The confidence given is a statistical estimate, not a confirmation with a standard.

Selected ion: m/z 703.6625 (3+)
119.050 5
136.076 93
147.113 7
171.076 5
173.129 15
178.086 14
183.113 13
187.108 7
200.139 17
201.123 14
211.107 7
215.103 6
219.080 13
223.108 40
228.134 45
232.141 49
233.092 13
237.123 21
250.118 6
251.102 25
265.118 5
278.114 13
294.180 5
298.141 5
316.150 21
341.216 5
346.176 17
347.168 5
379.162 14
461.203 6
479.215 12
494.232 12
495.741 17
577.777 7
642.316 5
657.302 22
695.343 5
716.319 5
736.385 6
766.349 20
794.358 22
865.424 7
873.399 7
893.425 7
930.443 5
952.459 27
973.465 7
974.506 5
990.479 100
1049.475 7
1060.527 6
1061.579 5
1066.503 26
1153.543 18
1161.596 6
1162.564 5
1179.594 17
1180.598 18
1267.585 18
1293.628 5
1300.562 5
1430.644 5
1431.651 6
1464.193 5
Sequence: YSLN[+0.9840]VTYNYPVHYFDGR
Confidence: confident, 99%
Not ruled out: none close
PTMs: deamidation on N4
Elemental formula: C99H133N23O29
Matched intensity: 69%
Backbone bonds with an ion: 15 of 16
From protein: Cell cycle control protein 50A (TMEM30A, Q9NV96)
Protein positions: 291-307
Neutral mass: 2107.966 Da
Order not shown by the fragments: G16-R17
Peak identities: 990.479 y8; 136.076 immonium Y; 232.141 y2; 223.108 a2; 251.102 b2; 657.302 y5; 794.358 y6; 316.150 internal-SLN[+0.9840]; 237.123 internal-TY-CO; 766.349 y12++; 1267.585 y10; 1153.543 y9; 495.741 y8++; 346.176 b3-H2O; 173.129 internal-SL-CO; 201.123 internal-SL; 379.162 internal-TYN; 233.092 b2-H2O; 183.113 internal-SL-H2O; 278.114 internal-YN; 479.215 b4; 494.232 y4; 873.399 y14++; 187.108 internal-N[+0.9840]V-CO; 893.425 y7; 973.465 y16++; 215.103 internal-N[+0.9840]V; 461.203 b4-H2O; 1431.651 y11 isotope; 250.118 internal-YN-CO; 347.168 y3; 298.141 internal-SLN[+0.9840]-H2O; 1430.644 y11; 265.118 internal-TY

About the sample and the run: Sample origin: Homo sapiens. Digest: trypsin. Fragmentation method: HCD.